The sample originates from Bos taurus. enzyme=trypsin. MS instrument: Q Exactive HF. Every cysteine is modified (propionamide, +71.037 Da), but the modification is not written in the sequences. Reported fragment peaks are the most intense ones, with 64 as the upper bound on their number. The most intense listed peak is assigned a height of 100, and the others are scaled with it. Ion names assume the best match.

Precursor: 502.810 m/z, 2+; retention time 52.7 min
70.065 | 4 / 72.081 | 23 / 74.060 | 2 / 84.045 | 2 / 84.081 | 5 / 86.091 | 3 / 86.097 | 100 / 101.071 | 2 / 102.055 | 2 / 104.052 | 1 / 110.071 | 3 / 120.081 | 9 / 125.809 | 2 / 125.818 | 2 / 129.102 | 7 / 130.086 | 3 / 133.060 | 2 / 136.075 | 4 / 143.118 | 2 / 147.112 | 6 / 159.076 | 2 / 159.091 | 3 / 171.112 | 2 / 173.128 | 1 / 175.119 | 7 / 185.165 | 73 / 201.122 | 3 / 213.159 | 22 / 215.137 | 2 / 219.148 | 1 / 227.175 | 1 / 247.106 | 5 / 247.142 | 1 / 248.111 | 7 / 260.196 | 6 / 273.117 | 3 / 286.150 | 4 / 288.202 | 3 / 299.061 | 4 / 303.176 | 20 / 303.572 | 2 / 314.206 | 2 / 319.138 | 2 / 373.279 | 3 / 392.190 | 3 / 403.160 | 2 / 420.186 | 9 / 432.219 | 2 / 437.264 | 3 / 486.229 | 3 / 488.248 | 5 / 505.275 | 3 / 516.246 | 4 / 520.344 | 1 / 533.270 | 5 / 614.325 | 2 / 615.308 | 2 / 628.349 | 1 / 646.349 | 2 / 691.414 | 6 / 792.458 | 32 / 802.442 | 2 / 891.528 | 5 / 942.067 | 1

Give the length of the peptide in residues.
Peptide length = 9 residues.

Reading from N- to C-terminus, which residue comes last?
Lysine (K)

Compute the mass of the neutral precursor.
Multiplying (m/z − 1.00728) by 2 gives a neutral mass of 1003.605 Da.

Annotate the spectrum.
imm. V = 72.081, imm. T = 74.060, imm. K-NH3 = 84.081, imm. L/I = 86.097, imm. F = 120.081, y1-H2O = 129.102, y1-NH3 = 130.086, y1 = 147.112, internal TG = 159.076, internal VT-CO = 173.128, a2 = 185.165, internal VT = 201.122, b2 = 213.159, internal IL = 227.175, y2 = 260.196, internal TGN = 273.117, b3 = 314.206, internal GNF = 319.138, y3 = 373.279, internal TGNF = 420.186, internal GNFI = 432.219, y8-H2O++ = 437.264, y4 = 520.344, b6-H2O = 614.325, b6-NH3 = 615.308, y6 = 691.414, y7 = 792.458, y8 = 891.528

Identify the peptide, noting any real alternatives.
IVTGNFILK - secure

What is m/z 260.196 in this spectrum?
m/z 260.196: y2, the last 2 residues (LK), charge 1+.

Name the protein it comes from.
F-box protein 22 (FBXO22, A5PJX0), residues 369 to 377.

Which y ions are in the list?
y1, y2, y3, y4, y6, y7 and y8.

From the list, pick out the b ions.
b2 and b3.